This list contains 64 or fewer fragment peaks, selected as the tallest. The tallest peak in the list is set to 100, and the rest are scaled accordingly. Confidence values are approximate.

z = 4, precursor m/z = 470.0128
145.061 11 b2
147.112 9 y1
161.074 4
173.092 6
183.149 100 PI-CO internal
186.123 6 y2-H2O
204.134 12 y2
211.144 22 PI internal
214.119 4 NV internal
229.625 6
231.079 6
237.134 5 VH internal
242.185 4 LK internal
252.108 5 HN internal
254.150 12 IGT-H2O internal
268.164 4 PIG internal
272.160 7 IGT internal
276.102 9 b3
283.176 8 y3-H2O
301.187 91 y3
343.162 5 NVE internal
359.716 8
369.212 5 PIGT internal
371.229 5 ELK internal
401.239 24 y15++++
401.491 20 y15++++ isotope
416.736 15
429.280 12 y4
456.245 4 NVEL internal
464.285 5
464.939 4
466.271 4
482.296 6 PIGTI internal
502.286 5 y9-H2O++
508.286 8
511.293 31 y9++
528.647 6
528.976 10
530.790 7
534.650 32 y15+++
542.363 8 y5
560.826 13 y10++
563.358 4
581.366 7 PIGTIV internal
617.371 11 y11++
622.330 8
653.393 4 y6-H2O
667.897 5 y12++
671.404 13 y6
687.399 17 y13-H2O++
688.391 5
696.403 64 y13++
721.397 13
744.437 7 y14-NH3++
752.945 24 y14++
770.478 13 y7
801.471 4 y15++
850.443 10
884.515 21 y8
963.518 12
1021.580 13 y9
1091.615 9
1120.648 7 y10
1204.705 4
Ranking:
#1 SGMPIGTIVHNVELKPGK 0.99
Modified residues: none
Formula: C83H141N23O24S
Precursor mass error: -1.0 ppm
Explained intensity: 82%
Backbone bonds with an ion: 16 of 17
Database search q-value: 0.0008
Protein: Large ribosomal subunit protein uL2 (rplB, A1B030)
Location: 133-150
Taxon: Paracoccus denitrificans
Measured neutral mass: 1876.022 Da
Termini: one end was not made by the enzyme

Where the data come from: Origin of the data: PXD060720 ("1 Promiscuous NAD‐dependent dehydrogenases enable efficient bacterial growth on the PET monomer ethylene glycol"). The sample was prepared from Paracoccus denitrificans SD1. Experimental condition: material: cells. The digesting enzyme was trypsin. Instrument and fragmentation method: Orbitrap Exploris 480, HCD.